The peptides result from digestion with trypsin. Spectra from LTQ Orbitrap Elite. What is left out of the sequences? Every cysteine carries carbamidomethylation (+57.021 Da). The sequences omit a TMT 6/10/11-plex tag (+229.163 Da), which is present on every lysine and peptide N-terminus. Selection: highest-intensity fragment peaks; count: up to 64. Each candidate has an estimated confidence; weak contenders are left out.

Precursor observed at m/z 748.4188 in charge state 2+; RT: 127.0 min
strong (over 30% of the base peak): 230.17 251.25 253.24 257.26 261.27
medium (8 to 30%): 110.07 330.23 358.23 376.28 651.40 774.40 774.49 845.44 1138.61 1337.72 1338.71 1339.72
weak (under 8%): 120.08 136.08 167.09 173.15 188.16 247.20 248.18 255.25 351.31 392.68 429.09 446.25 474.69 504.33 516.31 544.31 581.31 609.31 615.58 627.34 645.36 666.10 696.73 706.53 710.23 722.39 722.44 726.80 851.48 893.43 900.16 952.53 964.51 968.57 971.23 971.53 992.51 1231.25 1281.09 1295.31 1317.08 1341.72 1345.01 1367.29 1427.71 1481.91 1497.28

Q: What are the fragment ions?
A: immonium F at 120.08, tag ion at 230.17, a1 at 330.23, b1 at 358.23, y1 at 376.28, y2 at 504.33, a2 at 516.31, b2 at 544.31, b3-H2O at 627.34, b3 at 645.36, y3 at 651.40, y4 at 722.44, b4 at 774.40, b5 at 845.44, y5 at 851.48, y6 at 952.53, a6 at 964.51, b6 at 992.51, y7 at 1138.61

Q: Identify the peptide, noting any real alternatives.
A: QWTEAFQK (confidence 99%)